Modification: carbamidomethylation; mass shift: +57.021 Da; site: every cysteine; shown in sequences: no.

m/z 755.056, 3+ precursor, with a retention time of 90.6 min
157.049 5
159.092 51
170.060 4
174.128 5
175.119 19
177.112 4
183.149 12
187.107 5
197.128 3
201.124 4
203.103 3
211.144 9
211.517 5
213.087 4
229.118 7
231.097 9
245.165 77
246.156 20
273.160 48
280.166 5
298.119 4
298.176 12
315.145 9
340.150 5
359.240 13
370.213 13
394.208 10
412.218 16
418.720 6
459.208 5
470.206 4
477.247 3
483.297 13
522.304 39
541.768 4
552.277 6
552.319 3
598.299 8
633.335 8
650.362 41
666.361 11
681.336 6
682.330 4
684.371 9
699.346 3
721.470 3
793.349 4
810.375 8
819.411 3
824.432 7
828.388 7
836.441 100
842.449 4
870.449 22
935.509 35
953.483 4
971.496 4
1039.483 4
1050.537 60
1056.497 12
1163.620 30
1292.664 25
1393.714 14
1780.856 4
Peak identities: 159.092 is Imm-W; 175.119 is y1; 183.149 is internal-PI-CO; 201.124 is internal-IS; 203.103 is internal-TE-CO; 211.144 is internal-PI; 213.087 is internal-TE-H2O; 229.118 is internal-LD; 231.097 is internal-TE; 245.165 is a2; 246.156 is y2; 273.160 is b2; 280.166 is internal-PIS-H2O; 298.176 is internal-PIS; 315.145 is internal-WQ; 359.240 is y3; 370.213 is b3; 412.218 is internal-PISN; 418.720 is y6^2; 459.208 is internal-TELD; 483.297 is b4; 522.304 is y4; 552.319 is b5-H2O; 598.299 is internal-PISNW; 633.335 is y5-NH3; 650.362 is y5; 666.361 is b6-H2O; 684.371 is b6; 699.346 is internal-PISNWT; 819.411 is y6-NH3; 836.441 is y6; 870.449 is b7; 935.509 is y7; 953.483 is b8-H2O; 971.496 is b8; 1050.537 is y8; 1163.620 is y9; 1292.664 is y10; 1393.714 is y11; 1780.856 is y14
Peptide call: [Delta:H(2)C(2)]-VFPISNWTELDVWQYIAR
Confidence in the match: probable, 85%
Modified residues: an acetaldehyde adduct on the N-terminus; Theoretical neutral mass: 2262.1473 Da; Share of listed intensity explained: 86%; Backbone bonds with an ion: 15 of 17; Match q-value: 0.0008; Taxon: Cupriavidus necator; Measured neutral mass: 2262.146 Da; Residues the ladder does not order: V1-F2, S5-N6

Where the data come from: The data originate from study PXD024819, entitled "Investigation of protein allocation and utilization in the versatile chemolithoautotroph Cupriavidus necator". The sample was taken from Cupriavidus necator H16. The sample was digested using trypsin. Fragmentation by HCD; spectra measured on Q Exactive HF.